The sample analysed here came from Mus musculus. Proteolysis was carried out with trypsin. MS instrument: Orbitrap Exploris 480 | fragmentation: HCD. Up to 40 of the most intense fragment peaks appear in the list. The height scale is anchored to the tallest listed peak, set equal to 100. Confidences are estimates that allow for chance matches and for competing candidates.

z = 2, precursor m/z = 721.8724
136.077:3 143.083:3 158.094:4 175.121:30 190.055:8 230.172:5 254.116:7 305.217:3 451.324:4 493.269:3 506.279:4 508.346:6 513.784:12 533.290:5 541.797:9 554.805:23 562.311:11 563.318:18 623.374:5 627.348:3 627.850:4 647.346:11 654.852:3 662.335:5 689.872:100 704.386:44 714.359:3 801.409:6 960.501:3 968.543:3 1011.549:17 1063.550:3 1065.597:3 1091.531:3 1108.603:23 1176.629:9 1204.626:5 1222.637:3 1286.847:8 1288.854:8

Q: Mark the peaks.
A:
y1: 175.121
y4: 533.290
y5: 662.335
y9++: 563.318
y10++: 627.348
b1: 190.055
y1-NH3: 158.094
y6-NH3: 801.409
y8-NH3: 1011.549
y8-NH3++: 506.279
y9-NH3: 1108.603
y9-NH3++: 554.805
b2-CH4SO: 254.116
b8-CH4SO: 960.501
b10-CH4SO: 1204.626
parent-CH4SO++: 689.872
y10++ isotope: 627.850

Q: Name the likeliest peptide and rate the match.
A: (+42.01)-M(+15.99)QPPIRENMLR
Certainty: confident, 99%

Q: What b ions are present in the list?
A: b1.

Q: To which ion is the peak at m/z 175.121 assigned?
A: The identity of the m/z 175.121 peak is y1: the last residue (R), charge 1+.